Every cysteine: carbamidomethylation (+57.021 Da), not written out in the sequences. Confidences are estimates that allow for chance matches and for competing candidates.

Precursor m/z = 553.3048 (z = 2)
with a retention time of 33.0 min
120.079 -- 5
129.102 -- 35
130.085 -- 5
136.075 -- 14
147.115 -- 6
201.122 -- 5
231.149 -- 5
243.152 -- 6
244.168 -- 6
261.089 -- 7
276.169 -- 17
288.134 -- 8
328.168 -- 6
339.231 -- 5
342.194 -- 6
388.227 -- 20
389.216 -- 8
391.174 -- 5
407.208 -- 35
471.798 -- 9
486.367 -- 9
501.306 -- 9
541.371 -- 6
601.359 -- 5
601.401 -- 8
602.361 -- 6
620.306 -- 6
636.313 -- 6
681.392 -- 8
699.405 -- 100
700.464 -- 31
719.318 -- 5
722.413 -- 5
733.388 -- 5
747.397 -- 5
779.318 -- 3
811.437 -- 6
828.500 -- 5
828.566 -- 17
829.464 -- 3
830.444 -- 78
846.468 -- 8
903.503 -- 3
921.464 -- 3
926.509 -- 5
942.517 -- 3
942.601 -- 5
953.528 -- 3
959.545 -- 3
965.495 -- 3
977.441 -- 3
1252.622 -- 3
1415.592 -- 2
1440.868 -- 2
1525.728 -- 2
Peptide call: FKMPTISGPK - toss-up, 50%; else FKMPTLSGPK - toss-up, 50%
Identified fragments (best match): 699.405: y7 | 830.444: y8 | 129.102: y1-18 | 407.208: b3 | 388.227: y4 | 276.169: b2 | 501.306: y5 | 681.392: y7-18 | 244.168: y2 | 602.361: y6 | 147.115: y1 | 120.079: imm F | 130.085: y1-17 | 201.122: IS internal

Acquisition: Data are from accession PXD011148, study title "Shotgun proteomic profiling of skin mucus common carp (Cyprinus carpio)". The sample was sourced from Cyprinus carpio. Conditions of this sample: material: skin mucus; treatment: Ichthyophthirius multifiliis exposure by cohabitation; time: 1 day post-exposure; group: exposed 1 day. Proteolysis: trypsin. Instrument for these spectra: TripleTOF 5600.